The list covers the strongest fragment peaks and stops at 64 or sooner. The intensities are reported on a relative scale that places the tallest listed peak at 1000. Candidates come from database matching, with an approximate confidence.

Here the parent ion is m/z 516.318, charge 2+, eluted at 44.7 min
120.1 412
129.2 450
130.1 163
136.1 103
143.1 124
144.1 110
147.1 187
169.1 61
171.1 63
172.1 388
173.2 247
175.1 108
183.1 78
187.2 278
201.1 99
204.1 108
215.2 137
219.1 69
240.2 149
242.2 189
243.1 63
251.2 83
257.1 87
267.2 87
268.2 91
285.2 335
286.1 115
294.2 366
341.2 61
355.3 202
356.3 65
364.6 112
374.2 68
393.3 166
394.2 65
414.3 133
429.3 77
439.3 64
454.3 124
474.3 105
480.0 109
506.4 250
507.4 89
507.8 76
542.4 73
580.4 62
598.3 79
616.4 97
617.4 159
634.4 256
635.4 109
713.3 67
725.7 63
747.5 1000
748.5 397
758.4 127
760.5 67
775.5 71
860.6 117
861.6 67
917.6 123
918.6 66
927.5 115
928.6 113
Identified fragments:
- 120.1: Imm-F
- 129.2: y1-H2O
- 147.1: y1
- 172.1: b2
- 257.1: a3
- 267.2: b3-H2O
- 268.2: b3-NH3
- 285.2: b3
- 294.2: y2
- 374.2: y6++
- 393.3: y3
- 506.4: y4
- 617.4: y5-NH3
- 634.4: y5
- 635.4: y5 iso1
- 747.5: y6
- 748.5: y6 iso1
- 860.6: y7
- 861.6: y7 iso1
- 917.6: y8
- 918.6: y8 iso1
Call: NGILQLVFK, high, 99%
Mods: none
Elemental formula: C49H82N12O12
Theoretical neutral mass: 1030.6175 Da
Explained intensity: 53%
Cleavages seen: 8 of 8
From protein: Heat shock protein HSP20 (Nmar_0010, A9A501)
Position in protein: 141-149
Species: Nitrosopumilus maritimus

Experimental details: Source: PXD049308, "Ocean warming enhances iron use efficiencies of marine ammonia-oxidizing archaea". Organism(s): Nitrosopumilus maritimus SCM1. Sample details: strain: SCM1; material: whole cells; medium: trace metal clean medium with 1 mM ammonia. Proteins were proteolysed with trypsin. Spectra from Orbitrap Fusion. Expect fragment mass errors of up to 0.5 m/z.